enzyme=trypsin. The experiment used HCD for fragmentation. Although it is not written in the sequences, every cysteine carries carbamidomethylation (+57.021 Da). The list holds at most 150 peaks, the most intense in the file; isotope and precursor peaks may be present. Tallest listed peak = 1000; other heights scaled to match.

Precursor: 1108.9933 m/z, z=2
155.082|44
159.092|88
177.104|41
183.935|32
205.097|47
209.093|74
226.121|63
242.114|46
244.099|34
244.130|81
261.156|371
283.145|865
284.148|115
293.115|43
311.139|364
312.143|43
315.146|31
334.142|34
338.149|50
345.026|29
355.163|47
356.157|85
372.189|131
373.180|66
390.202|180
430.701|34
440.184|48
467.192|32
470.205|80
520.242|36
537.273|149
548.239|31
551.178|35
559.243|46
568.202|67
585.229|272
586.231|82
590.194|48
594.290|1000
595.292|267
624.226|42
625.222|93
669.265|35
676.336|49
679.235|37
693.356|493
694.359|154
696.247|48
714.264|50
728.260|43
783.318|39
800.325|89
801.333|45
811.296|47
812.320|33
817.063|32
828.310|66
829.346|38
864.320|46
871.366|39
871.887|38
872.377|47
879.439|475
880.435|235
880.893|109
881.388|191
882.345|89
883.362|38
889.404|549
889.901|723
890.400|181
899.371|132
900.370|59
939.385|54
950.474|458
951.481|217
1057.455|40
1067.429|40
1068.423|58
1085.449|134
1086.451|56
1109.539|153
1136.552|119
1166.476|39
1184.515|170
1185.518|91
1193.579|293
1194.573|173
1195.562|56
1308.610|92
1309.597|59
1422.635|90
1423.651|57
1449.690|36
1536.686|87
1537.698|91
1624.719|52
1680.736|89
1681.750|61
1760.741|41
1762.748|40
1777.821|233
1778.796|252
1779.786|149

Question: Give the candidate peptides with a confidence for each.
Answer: {"FYEPGSNNDGWAWVGFENK": "99%"}

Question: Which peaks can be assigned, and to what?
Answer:
261.16	y2
390.20	y3
537.27	y4
594.29	y5
693.36	y6
879.44	y7
950.47	y8
1136.55	y9
1193.58	y10
1308.61	y11
1422.64	y12
1536.69	y13
1777.82	y16
889.40	y16^2+
311.14	b2
440.18	b3
1680.74	b15
244.13	y2-17
372.19	y3-18
373.18	y3-17
520.24	y4-17
676.34	y6-17
1760.74	y16-17
880.89	y16-17^2+
283.15	a2
155.08	int(PG)
177.10	int(GF-28)
205.10	int(GF)
242.11	int(PGS)
293.12	int(YE)
315.15	int(GWA)
334.14	int(GFE)
356.16	int(PGSN)
585.23	int(PGSNND)
159.09	Imm-W
284.15	a2 M+1
312.14	b2 M+1
586.23	int(PGSNND) M+1
595.29	y5 M+1
694.36	y6 M+1
880.44	y7 M+1
881.39	y16-17^2+ M+1
889.90	y16^2+ M+1
890.40	y16^2+ M+2
951.48	y8 M+1
1194.57	y10 M+1
1423.65	y12 M+1
1537.70	y13 M+1
1681.75	b15 M+1

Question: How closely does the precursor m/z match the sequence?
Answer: The deviation from the calculated m/z of 1108.9872 is +5.5 ppm.

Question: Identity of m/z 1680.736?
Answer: The peak at m/z 1680.736 belongs to b15, i.e. the first 15 residues (FYEPGSNNDGWAWVG), charge 1+.

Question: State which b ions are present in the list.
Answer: b2, b3 and b15.

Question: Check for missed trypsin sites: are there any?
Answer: None were missed.